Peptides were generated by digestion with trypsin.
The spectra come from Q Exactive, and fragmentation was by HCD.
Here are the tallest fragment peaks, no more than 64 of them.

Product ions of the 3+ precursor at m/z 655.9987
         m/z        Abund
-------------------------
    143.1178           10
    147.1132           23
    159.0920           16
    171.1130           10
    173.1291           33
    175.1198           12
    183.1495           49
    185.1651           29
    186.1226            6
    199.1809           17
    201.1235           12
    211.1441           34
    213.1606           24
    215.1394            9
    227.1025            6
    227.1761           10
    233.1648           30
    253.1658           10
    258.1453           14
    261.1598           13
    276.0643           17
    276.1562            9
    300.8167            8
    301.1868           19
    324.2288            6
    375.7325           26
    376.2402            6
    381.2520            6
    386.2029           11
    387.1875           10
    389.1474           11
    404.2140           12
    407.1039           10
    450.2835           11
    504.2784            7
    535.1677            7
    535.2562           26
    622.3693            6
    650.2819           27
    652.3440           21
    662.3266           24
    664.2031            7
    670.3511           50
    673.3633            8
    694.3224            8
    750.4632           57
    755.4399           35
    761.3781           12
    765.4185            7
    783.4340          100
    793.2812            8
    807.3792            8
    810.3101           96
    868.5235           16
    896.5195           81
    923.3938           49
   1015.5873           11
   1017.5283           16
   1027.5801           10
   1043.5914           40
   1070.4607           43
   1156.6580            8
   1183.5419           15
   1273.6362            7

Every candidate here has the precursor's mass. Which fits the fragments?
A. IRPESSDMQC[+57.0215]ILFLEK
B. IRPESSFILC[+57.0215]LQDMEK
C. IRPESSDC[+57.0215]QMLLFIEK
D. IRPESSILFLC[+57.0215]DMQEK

D, i.e. IRPESSILFLC[+57.0215]DMQEK.

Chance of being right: 99%
Matched peaks: y1 = 147.11 | y2 = 276.16 | y3 = 404.21 | y4 = 535.26 | y5 = 650.28 | y6 = 810.31 | y7 = 923.39 | y8 = 1070.46 | y9 = 1183.54 | b6 = 670.35 | b7 = 783.43 | b8 = 896.52 | b9 = 1043.59 | b10 = 1156.66 | y2-H2O = 258.15 | y3-H2O = 386.20 | y3-NH3 = 387.19 | y6-NH3 = 793.28 | b2-NH3 = 253.17 | b3-H2O^2 = 175.12 | b6-H2O = 652.34 | b7-H2O = 765.42 | a7 = 755.44 | a8 = 868.52 | a9 = 1015.59 | int. SI-CO = 173.13 | int. IL-CO = 199.18 | int. SI = 201.12 | int. PE = 227.10 | int. IL = 227.18 | int. LF-CO = 233.16 | int. LF = 261.16 | int. C[+57.0215]D = 276.06 | int. LC[+57.0215]D = 389.15 | int. C[+57.0215]DM = 407.10